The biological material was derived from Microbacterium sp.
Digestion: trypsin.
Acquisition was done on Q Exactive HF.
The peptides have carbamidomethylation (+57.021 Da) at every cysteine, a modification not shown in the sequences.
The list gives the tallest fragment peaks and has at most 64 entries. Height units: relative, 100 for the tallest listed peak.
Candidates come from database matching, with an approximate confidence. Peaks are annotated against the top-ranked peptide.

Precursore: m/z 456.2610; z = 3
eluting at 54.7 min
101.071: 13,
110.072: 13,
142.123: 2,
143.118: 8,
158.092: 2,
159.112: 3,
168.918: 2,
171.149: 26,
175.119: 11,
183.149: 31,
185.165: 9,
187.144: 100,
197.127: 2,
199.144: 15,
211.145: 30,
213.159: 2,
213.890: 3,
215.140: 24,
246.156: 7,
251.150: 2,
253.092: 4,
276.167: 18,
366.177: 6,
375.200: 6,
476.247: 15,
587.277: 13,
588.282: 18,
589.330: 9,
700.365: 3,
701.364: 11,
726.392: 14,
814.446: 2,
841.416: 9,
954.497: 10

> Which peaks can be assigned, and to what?
175.12 → y1 +R
276.17 → y2 +T
476.25 → y4 +AE
589.33 → y5 +L
726.39 → y6 +H
841.42 → y7 +D
954.50 → y8 +L
215.14 → b2 +TL
158.09 → y1-NH3
197.13 → b2-H2O
187.14 → a2
171.15 → internal VV-CO
185.17 → internal LV-CO
199.14 → internal VV
213.16 → internal LV
251.15 → internal HL
253.09 → internal DH
366.18 → internal LDH
110.07 → imm(H)

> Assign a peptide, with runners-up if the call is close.
TLVVLDHLAETR
ID confidence: confident, 99%
Runners-up: none

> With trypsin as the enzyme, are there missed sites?
It has none.